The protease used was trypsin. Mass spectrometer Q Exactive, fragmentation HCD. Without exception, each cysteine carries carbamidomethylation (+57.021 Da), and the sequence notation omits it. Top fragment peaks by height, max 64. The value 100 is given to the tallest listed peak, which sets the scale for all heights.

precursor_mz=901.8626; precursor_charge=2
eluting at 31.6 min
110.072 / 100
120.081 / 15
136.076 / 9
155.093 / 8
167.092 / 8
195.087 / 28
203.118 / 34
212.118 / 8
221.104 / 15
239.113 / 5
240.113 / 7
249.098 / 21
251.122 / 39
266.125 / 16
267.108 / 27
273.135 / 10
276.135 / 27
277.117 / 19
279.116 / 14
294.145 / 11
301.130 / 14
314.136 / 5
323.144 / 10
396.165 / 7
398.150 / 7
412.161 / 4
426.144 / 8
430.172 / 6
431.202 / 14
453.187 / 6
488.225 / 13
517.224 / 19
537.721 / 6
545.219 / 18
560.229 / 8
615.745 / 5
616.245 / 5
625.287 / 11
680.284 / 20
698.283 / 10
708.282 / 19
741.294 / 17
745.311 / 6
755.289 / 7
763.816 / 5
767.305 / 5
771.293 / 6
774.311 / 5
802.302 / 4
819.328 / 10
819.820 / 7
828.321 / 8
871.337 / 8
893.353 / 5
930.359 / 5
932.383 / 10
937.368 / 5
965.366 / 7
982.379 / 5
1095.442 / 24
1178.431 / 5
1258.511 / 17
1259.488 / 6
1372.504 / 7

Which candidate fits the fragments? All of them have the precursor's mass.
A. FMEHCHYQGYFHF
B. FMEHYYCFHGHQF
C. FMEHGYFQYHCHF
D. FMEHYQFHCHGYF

Candidate B: FMEHYYCFHGHQF. Matched b and y ions stand at 6 for A, 17 for B, 6 for C and 8 for D.

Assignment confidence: 0.99
Fragment annotation: {"110.072": "imm(H)", "120.081": "imm(F)", "136.076": "imm(Y)", "167.092": "int. HG-CO", "195.087": "int. HG", "239.113": "int. EH-CO", "249.098": "int. EH-H2O", "251.122": "a(2)", "266.125": "int. HQ", "267.108": "int. EH", "273.135": "int. HY-CO", "276.135": "y(2)-H2O", "277.117": "y(2)-NH3", "279.116": "b(2)", "294.145": "y(2)", "301.130": "int. HY", "323.144": "int. GHQ", "398.150": "int. MEH", "412.161": "int. EHY-H2O", "430.172": "int. EHY", "431.202": "y(3)", "488.225": "y(4)", "517.224": "a(4)", "545.219": "b(4)", "625.287": "y(5)", "680.284": "a(5)", "698.283": "y(10)^2", "708.282": "b(5)", "755.289": "b(11)^2", "819.328": "b(12)^2", "819.820": "y(12)-NH3^2", "828.321": "y(12)^2", "871.337": "b(6)", "893.353": "p-NH3^2", "932.383": "y(7)", "1095.442": "y(8)", "1178.431": "b(8)", "1258.511": "y(9)", "1372.504": "b(10)"}